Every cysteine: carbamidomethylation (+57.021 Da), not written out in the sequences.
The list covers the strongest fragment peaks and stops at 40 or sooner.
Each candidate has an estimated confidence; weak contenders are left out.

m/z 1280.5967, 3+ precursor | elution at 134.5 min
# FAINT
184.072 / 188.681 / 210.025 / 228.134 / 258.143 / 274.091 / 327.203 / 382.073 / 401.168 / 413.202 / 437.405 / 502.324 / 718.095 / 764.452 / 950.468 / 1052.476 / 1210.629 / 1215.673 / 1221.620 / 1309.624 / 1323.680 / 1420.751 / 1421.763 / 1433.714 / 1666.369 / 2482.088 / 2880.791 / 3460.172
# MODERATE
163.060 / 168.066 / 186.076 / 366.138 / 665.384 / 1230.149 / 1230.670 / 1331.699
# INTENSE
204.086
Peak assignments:
  168.07 ox HexNAc-2H2O
  186.08 ox HexNAc-H2O
  204.09 ox HexNAc
  228.13 b2
  258.14 y2-H2O
  327.20 b3
  366.14 ox HexHexNAc
  413.20 internal PISD
  502.32 y4
  665.38 y5
  764.45 y6
  1210.63 y10
  1230.15 Y0^2
  1331.70 Y1^2
  1420.75 y12
  1421.76 y12 isotope
  1433.71 b13-H2O
Candidates:
  INVVHFN(+1378.48)NTPISDMLVYLLEK picked at isotope +2: highly likely
PTMs: an N-glycan of composition HexNAc2Hex6 on N7; Formula: C165H265N29O72S; Cleavages seen: 7 of 20; Precursor neutral mass: 3838.768 Da (M+2 peak); Residues whose order the peaks leave open: I1-N2, V4-T9, P10-I11, S12-L15, L18-K21

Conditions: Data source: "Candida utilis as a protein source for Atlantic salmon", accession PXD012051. The analysed material came from Salmo salar. Experimental condition: material: blood plasma. Digestion of the proteins employed trypsin. The data come from Q Exactive.